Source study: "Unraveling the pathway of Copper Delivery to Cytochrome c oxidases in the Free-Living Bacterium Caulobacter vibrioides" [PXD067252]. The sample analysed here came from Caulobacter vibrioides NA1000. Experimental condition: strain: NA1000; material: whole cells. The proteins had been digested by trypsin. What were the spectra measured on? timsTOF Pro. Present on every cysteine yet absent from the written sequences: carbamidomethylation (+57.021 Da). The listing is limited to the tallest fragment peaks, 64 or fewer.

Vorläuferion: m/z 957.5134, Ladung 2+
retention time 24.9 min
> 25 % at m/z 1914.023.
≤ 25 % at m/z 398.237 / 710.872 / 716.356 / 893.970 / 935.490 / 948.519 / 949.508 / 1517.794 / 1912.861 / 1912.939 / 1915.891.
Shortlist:
1) KPATPPPAPPAAPTGYQPR (60%)
Fragment assignments: b4 (398.237), p-H2O++ (948.519), p (1914.023)